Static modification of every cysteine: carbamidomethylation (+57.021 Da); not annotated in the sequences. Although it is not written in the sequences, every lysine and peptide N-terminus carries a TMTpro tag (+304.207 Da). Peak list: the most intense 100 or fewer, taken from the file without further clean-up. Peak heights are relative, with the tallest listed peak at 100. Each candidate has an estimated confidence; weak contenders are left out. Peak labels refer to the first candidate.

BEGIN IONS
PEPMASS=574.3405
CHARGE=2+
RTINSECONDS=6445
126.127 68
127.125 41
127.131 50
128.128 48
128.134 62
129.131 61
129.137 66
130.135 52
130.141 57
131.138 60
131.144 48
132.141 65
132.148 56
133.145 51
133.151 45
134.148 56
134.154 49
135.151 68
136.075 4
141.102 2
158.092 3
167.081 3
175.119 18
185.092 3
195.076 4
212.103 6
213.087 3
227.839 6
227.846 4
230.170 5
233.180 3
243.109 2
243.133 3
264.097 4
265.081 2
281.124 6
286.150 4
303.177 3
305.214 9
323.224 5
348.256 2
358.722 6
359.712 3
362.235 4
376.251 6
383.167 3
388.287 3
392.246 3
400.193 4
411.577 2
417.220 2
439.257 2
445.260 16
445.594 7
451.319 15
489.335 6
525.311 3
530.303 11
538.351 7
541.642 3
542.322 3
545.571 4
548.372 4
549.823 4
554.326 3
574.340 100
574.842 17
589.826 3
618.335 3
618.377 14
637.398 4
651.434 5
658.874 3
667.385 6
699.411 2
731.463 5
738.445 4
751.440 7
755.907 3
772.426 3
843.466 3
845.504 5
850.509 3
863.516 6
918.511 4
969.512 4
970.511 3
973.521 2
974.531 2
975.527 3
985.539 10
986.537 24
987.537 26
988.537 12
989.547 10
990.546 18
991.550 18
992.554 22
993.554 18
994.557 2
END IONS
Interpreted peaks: 175.119 is y1+, 303.177 is y2+, 417.220 is y3+, 530.303 is y4+, 772.426 is y6+, 376.251 is b1+, 489.335 is b2+, 618.377 is b3+, 731.463 is b4+, 845.504 is b5+, 158.092 is y1-NH3+, 286.150 is y2-NH3+, 400.193 is y3-NH3+, 348.256 is a1+, 574.340 is prec++, 305.214 is intact tag, 126.127 is reporter ion, 127.125 is reporter ion, 127.131 is reporter ion, 128.128 is reporter ion, 128.134 is reporter ion, 129.131 is reporter ion, 129.137 is reporter ion, 130.135 is reporter ion, 130.141 is reporter ion, 131.138 is reporter ion, 131.144 is reporter ion, 132.141 is reporter ion, 132.148 is reporter ion, 133.145 is reporter ion, 133.151 is reporter ion, 134.148 is reporter ion, 134.154 is reporter ion, 135.151 is reporter ion, 574.842 is prec++ M+1
Interpretation: ALELNQR
Probability correct: 99%
Molecular formula: C43[13C]7H87N13[15N]2O15
Calculated mass: 1146.6682 Da
Mass error: -1.5 ppm
Measured neutral mass: 1146.666 Da

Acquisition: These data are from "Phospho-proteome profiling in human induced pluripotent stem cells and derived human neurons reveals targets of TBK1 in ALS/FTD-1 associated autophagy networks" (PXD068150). The sample was obtained from Homo sapiens. Recorded for this sample: method: TMTpro 18-plex, Orbitrap HCD MS2. Proteolytic enzyme: trypsin. Precursors were fragmented using HCD.